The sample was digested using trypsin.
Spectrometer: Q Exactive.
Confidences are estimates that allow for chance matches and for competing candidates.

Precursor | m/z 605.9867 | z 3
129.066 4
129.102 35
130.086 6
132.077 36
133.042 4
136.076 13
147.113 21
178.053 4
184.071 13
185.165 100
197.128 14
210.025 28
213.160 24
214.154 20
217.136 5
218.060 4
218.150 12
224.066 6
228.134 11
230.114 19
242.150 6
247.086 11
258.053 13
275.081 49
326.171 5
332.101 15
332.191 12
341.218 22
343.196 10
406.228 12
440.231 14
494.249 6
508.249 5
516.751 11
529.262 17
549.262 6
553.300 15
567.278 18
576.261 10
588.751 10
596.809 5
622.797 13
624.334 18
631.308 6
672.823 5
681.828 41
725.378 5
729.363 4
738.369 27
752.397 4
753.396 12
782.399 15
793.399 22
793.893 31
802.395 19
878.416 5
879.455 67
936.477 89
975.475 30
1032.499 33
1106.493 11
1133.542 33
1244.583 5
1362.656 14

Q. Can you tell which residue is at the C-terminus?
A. K = lysine.

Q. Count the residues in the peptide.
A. 17 residues long.

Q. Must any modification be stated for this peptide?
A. No reportable modification.

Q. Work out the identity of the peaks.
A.
y1: 147.11
y2: 218.15
y3: 332.19
y5: 576.26
y8: 878.42
y9: 975.48
y10: 1032.50
y10++: 516.75
y11: 1133.54
y11++: 567.28
y12++: 631.31
y13: 1362.66
y13++: 681.83
y14++: 738.37
y15++: 802.40
b2: 213.16
b3: 341.22
y1-H2O: 129.10
y1-NH3: 130.09
y12-NH3: 1244.58
y12-NH3++: 622.80
y13-H2O++: 672.82
y14-H2O++: 729.36
y15-H2O++: 793.40
y15-NH3++: 793.89
a2: 185.17
QI-CO internal: 214.15
VQ internal: 228.13
TQ internal: 230.11
QI internal: 242.15
QIT internal: 343.20
PSSKE internal: 529.26

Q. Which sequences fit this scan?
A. LVQITQTGPSSKEDNAK (0.99)

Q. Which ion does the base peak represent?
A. Ion: a2. m/z: 185.165. Corresponds to the first 2 residues (LV), charge 1+, minus CO.

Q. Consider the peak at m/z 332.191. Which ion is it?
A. m/z 332.191 is labelled y3, which refers to the last 3 residues (NAK), charge 1+.